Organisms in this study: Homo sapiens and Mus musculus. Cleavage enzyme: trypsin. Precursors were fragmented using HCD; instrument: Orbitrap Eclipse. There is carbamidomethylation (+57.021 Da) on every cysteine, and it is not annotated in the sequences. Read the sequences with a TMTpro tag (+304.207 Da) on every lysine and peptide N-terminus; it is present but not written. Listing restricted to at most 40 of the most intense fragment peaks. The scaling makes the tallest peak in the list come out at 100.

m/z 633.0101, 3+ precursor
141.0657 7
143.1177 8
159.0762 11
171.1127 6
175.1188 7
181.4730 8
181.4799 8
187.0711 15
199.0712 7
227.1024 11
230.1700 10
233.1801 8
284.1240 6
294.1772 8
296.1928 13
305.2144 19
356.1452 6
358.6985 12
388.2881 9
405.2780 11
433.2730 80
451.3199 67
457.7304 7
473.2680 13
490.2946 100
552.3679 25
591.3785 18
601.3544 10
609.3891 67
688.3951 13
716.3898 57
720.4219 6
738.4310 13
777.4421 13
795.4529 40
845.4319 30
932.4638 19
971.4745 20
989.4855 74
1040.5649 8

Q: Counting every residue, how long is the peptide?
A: Residue count: 13.

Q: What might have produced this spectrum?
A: QGPEESGLGEGTK
Posterior probability: 99%
Could also be: none

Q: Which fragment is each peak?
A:
141.0657,internal-GT-H2O
143.1177,internal-GL-CO
159.0762,internal-GT
171.1127,internal-GL
187.0711,internal-GE
227.1024,internal-PE
284.1240,internal-GPE
296.1928,y3-H2O++
305.2144,tag ion
356.1452,internal-PEE
405.2780,a1
433.2730,b1
451.3199,y1
473.2680,b2-NH3
490.2946,b2
552.3679,y2
591.3785,y3-H2O
609.3891,y3
688.3951,a4
716.3898,b4
720.4219,y4-H2O
738.4310,y4
777.4421,y5-H2O
795.4529,y5
845.4319,b5
932.4638,b6
971.4745,b7-H2O
989.4855,b7

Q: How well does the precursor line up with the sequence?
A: Expected m/z 633.0101; deviation -0.1 ppm.

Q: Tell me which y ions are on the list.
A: y1, y2, y3, y4 and y5.

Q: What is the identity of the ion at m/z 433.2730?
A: m/z 433.2730 represents b1, namely the first residue (Q), charge 1+.